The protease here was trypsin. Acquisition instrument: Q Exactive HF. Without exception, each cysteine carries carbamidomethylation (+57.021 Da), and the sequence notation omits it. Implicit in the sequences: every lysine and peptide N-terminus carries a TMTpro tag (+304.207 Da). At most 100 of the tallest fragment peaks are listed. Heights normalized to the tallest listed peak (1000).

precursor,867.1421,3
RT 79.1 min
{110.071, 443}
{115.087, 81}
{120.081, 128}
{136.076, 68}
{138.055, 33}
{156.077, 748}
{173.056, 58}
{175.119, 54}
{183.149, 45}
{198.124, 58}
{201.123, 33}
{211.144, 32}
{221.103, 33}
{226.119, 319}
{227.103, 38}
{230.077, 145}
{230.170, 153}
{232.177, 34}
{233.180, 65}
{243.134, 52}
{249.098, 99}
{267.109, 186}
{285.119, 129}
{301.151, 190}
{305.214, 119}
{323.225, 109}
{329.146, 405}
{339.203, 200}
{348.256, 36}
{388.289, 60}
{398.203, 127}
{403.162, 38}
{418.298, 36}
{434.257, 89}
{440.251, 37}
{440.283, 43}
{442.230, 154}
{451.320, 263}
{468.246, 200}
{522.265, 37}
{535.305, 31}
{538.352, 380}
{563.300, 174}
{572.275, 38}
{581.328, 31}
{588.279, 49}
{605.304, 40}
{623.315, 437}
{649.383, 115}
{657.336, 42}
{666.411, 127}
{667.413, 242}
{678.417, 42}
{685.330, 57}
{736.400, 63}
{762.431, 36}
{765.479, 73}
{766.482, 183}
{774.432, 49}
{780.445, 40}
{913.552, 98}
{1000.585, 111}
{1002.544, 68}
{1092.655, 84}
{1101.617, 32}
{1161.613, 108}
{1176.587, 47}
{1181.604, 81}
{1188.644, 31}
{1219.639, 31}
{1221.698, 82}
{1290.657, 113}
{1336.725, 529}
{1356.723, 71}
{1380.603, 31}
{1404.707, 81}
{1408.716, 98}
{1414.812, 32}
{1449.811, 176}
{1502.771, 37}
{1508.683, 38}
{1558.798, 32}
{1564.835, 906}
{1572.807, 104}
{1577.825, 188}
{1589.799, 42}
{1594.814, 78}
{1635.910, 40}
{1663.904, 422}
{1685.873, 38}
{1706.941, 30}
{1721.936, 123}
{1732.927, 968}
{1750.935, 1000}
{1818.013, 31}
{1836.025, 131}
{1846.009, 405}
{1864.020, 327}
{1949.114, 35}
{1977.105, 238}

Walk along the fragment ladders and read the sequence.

A precursor at m/z 867.1421 with charge 3+ means a neutral mass of 2598.404 Da.

Reading from the C-terminal end, the y series starts at water plus a proton (19.018):
y1 156.077: +137.059 = H
y2 285.119: +129.042 = E
y3 398.203: +113.084 = L/I
y5 623.315: +225.112 = tentatively P + Q, order unknown
y6 736.400: +113.085 = L/I
From the end of the y ladder to the whole peptide (MH+): 1863.01 = a stretch that the mass alone does not identify

Series: b; read from: N-terminus; start: a proton (1.007):
b1 434.257: +433.250 = E with the terminal +304.21
b2 563.300: +129.043 = E
b4 1092.655: +529.355 = tentatively K(+304.21) + P, order unknown
b5 1221.698: +129.043 = E
b6 1336.725: +115.027 = D
b7 1449.811: +113.086 = L/I
b8 1564.835: +115.024 = D
b9 1663.904: +99.069 = V
b10 1750.935: +87.031 = S
b11 1864.020: +113.085 = L/I
b12 1977.105: +113.085 = L/I

Result: EE(529.355 Da)EDLDVSLL(225.112 Da)LEH, incomplete where a mass is shown. Read L as L or I.

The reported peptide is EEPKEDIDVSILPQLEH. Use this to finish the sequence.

529.355 Da is PK[+304.2071], whose residues add up to 529.355.
225.112 Da is PQ, whose residues add up to 225.111.
Whole peptide: calculated 2598.404 Da, measured 2598.404.

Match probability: 99%
Ion assignments: [(1750.94, "b10"), (1732.93, "b10-H2O"), (1564.84, "b8"), (156.08, "y1"), (1336.73, "b6"), (110.07, "Imm-H"), (623.32, "y5"), (1663.90, "b9"), (1846.01, "b11-H2O"), (1864.02, "b11"), (226.12, "internal PQ"), (1977.11, "b12"), (339.20, "internal LPQ"), (468.25, "internal PQLE"), (267.11, "y2-H2O"), (1449.81, "b7"), (563.30, "b2"), (1836.03, "a11"), (285.12, "y2"), (398.20, "y3"), (305.21, "intact tag"), (434.26, "b1"), (1092.66, "b4"), (1221.70, "b5"), (1002.54, "internal PKEDID"), (736.40, "y6"), (198.12, "internal PQ-CO"), (243.13, "internal LE"), (774.43, "internal PKED"), (183.15, "internal LP-CO"), (605.30, "y5-H2O"), (1635.91, "a9"), (227.10, "internal EP"), (1949.11, "a12"), (201.12, "internal SI"), (211.14, "internal LP"), (1101.62, "b14(2+)"), (535.31, "a2")]